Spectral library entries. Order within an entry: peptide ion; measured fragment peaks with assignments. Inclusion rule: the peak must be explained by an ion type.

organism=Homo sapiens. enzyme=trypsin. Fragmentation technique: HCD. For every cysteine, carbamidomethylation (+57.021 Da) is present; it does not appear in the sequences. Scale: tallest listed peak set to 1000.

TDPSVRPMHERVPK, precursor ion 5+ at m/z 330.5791
104.053  108 (M immonium)
110.072  664 (H immonium)
112.087  104 (R-NH3 immonium)
129.103  743 (y1-H2O)
130.087  364 (y1-NH3)
147.113  480 (y1)
189.087  362 (a2)
199.072  113 (b2-H2O)
217.082  258 (b2)
226.155  140 (y2-H2O)
244.166  282 (y2)
343.207  145 (internal SVR)
383.223  184 (y6++)
416.905  180 (y10+++)
445.916  1000 (y11+++)
566.808  103 (y9-NH3++)
628.378  191 (y5)
668.366  135 (y11++)
Probability: 99%

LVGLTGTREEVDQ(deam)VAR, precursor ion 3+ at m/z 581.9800
175.119  22 (y1)
185.165  311 (a2)
213.159  123 (b2)
246.156  12 (y2)
270.180  37 (b3)
345.224  12 (y3)
474.270  63 (y4)
630.811  71 (y11++)
681.334  178 (y12++)
737.874  37 (y13++)
738.380  38 (y13++ iso1)
757.880  14 (y14-NH3++)
766.387  1000 (y14++)
815.923  116 (y15++)
Probability: 99%

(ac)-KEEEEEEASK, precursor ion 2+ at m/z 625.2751
129.102  1000 (y1-H2O)
130.086  406 (y1-NH3)
143.118  157 (a1)
147.113  534 (y1)
171.113  532 (b1)
216.135  283 (y2-H2O)
234.145  826 (y2)
241.082  250 (internal EE-H2O)
259.093  360 (internal EE)
272.161  77 (a2)
282.145  158 (b2-H2O)
283.129  106 (b2-NH3)
300.156  240 (b2)
305.182  580 (y3)
370.125  256 (internal EEE-H2O)
388.136  224 (internal EEE)
416.214  118 (y4-H2O)
429.198  111 (b3)
434.225  314 (y4)
517.178  130 (internal EEEE)
558.242  78 (b4)
563.268  191 (y5)
616.763  350 (precursor-NH3++)
670.254  118 (b5-NH3)
687.285  83 (b5)
692.311  206 (y6)
799.303  194 (b6-NH3)
803.347  60 (y7-H2O)
816.327  142 (b6)
821.355  229 (y7)
928.343  229 (b7-NH3)
932.387  181 (y8-H2O)
945.369  177 (b7)
950.396  747 (y8)
999.380  80 (b8-NH3)
1016.409  102 (b8)
1061.426  119 (y9-H2O)
1079.438  627 (y9)
Probability: 99%

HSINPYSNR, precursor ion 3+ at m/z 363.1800
110.073  241 (H immonium)
136.077  137 (Y immonium)
158.093  22 (y1-NH3)
173.130  22 (internal SI-CO)
175.121  169 (y1)
197.106  14 (a2)
201.124  12 (internal SI)
202.084  18 (internal SN)
207.090  21 (b2-H2O)
225.100  212 (b2)
226.620  12 (b4++)
233.130  116 (internal PY-CO)
261.125  11 (internal PY)
272.137  22 (y2-NH3)
289.164  49 (y2)
309.656  36 (y5-H2O++)
318.661  140 (y5++)
320.175  22 (b3-H2O)
338.184  107 (b3)
358.187  12 (y3-H2O)
359.169  76 (y3-NH3)
376.197  1000 (y3)
424.234  60 (a4)
434.221  64 (b4-H2O)
435.204  46 (b4-NH3)
452.229  870 (b4)
521.250  50 (y4-H2O)
539.262  368 (y4)
618.306  13 (y5-H2O)
636.313  124 (y5)
Probability: 90%